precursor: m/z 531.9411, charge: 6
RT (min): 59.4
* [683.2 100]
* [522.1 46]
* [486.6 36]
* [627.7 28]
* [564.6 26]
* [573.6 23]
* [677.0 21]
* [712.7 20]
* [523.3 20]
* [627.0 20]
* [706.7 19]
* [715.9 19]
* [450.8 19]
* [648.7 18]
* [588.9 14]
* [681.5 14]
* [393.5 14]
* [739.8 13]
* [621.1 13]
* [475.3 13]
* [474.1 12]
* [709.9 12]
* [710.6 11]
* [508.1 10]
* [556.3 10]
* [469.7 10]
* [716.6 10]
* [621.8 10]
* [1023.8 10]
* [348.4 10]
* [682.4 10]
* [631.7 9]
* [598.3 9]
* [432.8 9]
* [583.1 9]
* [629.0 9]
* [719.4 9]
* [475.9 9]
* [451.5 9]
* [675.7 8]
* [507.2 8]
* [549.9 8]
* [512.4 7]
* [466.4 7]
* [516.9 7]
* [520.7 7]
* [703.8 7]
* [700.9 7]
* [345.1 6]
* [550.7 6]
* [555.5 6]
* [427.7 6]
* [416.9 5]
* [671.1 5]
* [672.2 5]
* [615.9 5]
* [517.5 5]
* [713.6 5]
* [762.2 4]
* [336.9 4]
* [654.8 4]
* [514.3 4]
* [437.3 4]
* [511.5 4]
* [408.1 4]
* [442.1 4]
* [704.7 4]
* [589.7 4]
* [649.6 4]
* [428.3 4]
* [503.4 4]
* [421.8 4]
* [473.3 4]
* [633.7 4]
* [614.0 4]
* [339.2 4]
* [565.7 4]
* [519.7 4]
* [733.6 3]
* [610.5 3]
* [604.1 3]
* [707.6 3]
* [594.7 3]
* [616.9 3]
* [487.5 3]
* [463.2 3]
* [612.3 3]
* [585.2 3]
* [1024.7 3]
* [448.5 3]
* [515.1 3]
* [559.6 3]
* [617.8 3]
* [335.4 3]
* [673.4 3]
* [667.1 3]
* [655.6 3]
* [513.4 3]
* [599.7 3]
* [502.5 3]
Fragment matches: 585.2 is y5; 393.5 is y7 2+; 450.8 is y8 2+; 486.6 is y9 2+; 522.1 is y10 2+; 588.9 is y17 3+; 681.5 is y19 3+; 339.2 is b3; 348.4 is b6 2+; 573.6 is b10 2+; 712.7 is b12 2+; 1023.8 is b18 2+; 715.9 is b19 3+
Top hit: NSHRVTHLSLYDVMHTPGVAADLSHISTK (very high, 99%)
Modified residues: none; Formula: C138H220N42O43S; Calculated mass: 3185.6040 Da; Precursor error: -0.3 ppm; Matched intensity: 24%; Bonds covered: 10 of 28; Measured neutral mass: 3185.603 Da; Order not fixed by the main ion series: N1-H3, R4-T6, H7-L10, Y11-D12, V13-G18, L23-S24, H25-K29

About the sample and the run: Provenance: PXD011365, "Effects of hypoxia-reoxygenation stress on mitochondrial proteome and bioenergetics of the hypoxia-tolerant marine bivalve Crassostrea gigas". Sample: Magallana gigas. Digestion enzyme: trypsin. Acquired with CID fragmentation. Expect fragment mass errors of up to 0.5 m/z.